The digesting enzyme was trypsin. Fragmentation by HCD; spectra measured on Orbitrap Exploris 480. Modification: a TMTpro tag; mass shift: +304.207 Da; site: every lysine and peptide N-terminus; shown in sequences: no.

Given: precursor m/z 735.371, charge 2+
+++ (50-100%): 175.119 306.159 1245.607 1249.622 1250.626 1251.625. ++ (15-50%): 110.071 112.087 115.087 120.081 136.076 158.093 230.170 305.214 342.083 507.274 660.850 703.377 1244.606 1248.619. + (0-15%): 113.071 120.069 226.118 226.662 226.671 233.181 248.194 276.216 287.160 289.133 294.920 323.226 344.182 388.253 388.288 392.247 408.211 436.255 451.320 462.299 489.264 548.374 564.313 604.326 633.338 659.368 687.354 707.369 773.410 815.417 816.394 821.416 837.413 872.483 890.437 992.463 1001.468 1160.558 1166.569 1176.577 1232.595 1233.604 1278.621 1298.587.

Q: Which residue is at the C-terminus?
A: That is arginine (R).

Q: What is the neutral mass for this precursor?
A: With 1.00728 as the proton mass, (m/z − 1.00728) × 2 = 1468.727 Da.

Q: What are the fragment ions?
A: 175.119 -> y1 +R, 306.159 -> y2 +M, 633.338 -> y5 +VVE, 890.437 -> y7 +QE, 837.413 -> b4, 158.093 -> y1-NH3, 289.133 -> y2-NH3, 1001.468 -> y8-NH3, 773.410 -> b4-CH4SO, 872.483 -> b5-CH4SO, 703.377 -> precursor-CH4SO(2+), 112.087 -> imm(R-NH3), 305.214 -> whole tag

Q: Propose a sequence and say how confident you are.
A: M(ox)QQEVVEMR (prob. 0.99)

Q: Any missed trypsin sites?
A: There are none.

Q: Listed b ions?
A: b4.

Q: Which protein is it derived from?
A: Targeting protein for Xklp2 (TPX2, Q9ULW0), residues 221 to 229.

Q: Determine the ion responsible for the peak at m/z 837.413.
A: The signal at m/z 837.413 is annotated b4: the first 4 residues (MQQE), charge 1+.